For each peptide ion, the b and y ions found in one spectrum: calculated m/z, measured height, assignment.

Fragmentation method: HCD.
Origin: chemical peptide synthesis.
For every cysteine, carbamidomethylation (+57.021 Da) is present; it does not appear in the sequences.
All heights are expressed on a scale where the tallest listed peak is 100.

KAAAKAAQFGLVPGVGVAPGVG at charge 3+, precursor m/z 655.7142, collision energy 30
175.1077 8 <y2>, 200.1394 1 <b2>, 232.1292 4 <y3>, 271.1765 1 <b3>, 329.1819 100 <y4>, 342.2136 2 <b4>
400.2191 11 <y5>, 470.3085 2 <b5>, 472.7693 1 <b10 2+>, 529.3113 6 <b11 2+>, 541.3456 1 <b6>, 578.8455 13 <b12 2+>
612.3828 2 <b7>, 655.8826 10 <b14 2+>, 705.4168 6 <b15 2+>, 733.9276 22 <b16 2+>, 740.4413 2 <b8>, 783.4617 9 <b17 2+>
809.4516 2 <y10>, 818.9803 10 <b18 2+>, 887.5098 2 <b9>, 896.0174 2 <b20 2+>, 1057.6152 4 <b11>, 1156.6837 23 <b12>

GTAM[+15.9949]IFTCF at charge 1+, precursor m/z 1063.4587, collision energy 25
230.1135 4 <b3>, 326.1169 38 <y2>, 377.1489 58 <b4>, 427.1646 29 <y3>, 490.2330 93 <b5>, 574.2330 50 <y4>
637.3014 100 <b6>, 687.3171 32 <y5>, 738.3491 75 <b7>, 834.3525 32 <y6>, 898.3798 48 <b8>, 905.3896 10 <y7>

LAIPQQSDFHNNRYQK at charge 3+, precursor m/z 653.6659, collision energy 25
185.1284 16 <b2>, 298.2125 6 <b3>, 553.7781 3 <y8 2+>, 654.8076 2 <y10 2+>, 718.8369 3 <y11 2+>, 782.8662 2 <y12 2+>
831.3926 100 <y13 2+>, 887.9346 7 <y14 2+>, 923.4532 3 <y15 2+>

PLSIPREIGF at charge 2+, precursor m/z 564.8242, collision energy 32
166.0863 8 <y1>, 211.1441 19 <b2>, 223.1077 3 <y2>, 298.1761 18 <b3>, 397.2320 1 <b7 2+>, 411.2602 1 <b4>
453.7740 1 <b8 2+>, 482.2847 1 <b9 2+>, 621.3355 1 <y5>, 718.3882 60 <y6>, 793.4567 2 <b7>, 831.4723 10 <y7>
906.5407 2 <b8>, 918.5043 100 <y8>, 963.5622 3 <b9>, 1031.5884 31 <y9>

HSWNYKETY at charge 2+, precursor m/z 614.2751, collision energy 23
225.0982 50 <b2>, 283.1288 50 <y2>, 473.2143 50 <b7 2+>, 523.7382 100 <b8 2+>, 688.2838 25 <b5>, 816.3787 25 <b6>
1003.4520 50 <y7>, 1090.4840 50 <y8>

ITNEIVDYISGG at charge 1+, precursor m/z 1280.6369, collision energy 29
333.1768 7 <y4>, 458.2245 100 <b4>, 571.3086 57 <b5>, 670.3770 24 <b6>, 785.4039 30 <b7>, 948.4673 68 <b8>
1061.5514 19 <b9>

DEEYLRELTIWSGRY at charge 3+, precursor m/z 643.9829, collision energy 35
182.0812 4 <y1>, 245.0768 49 <b2>, 334.6612 5 <y5 2+>, 338.1823 1 <y2>, 374.1194 18 <b3>, 391.2032 1 <y6 2+>
395.2037 20 <y3>, 403.6876 1 <b6 2+>, 468.2089 4 <b7 2+>, 482.2358 65 <y4>, 537.1827 3 <b4>, 575.2748 2 <b9 2+>
640.8409 8 <y10 2+>, 668.3151 100 <y5>, 697.3830 22 <y11 2+>, 724.8564 2 <b11 2+>, 778.9146 29 <y12 2+>, 781.3992 20 <y6>
806.3679 4 <b6>, 843.4359 37 <y13 2+>, 882.4468 16 <y7>, 935.4105 14 <b7>, 995.5309 1 <y8>, 1048.4945 7 <b8>
1124.5735 2 <y9>, 1149.5422 15 <b9>, 1262.6263 8 <b10>